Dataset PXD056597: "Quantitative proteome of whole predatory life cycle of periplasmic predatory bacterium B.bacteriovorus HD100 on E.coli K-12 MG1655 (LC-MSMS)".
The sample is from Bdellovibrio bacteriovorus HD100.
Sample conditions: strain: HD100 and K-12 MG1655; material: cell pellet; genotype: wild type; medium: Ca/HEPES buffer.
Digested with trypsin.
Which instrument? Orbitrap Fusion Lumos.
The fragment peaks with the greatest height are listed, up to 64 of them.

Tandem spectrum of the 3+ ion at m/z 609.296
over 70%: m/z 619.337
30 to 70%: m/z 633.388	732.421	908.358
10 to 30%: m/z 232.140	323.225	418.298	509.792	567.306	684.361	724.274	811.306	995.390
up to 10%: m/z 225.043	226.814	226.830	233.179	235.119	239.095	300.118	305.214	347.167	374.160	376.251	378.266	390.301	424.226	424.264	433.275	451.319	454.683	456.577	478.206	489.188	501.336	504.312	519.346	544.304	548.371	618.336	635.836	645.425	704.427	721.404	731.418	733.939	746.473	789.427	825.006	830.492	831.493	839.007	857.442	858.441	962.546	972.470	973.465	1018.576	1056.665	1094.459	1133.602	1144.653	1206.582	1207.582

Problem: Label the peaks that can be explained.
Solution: 232.140: y2+; 347.167: y3+; 478.206: y4+; 724.274: y6+; 811.306: y7+; 908.358: y8+; 454.683: y8++; 995.390: y9+; 1094.459: y10+; 376.251: b1+; 433.275: b2+; 504.312: b3+; 619.337: b4+; 732.421: b5+; 831.493: b6+; 704.427: a5+; 300.118: internal-PSD; 305.214: cleaved tag

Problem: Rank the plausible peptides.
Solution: {"[+304.2071]-AGADIVSPSDMMDGR": "secure"}

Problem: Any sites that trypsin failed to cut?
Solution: None were missed.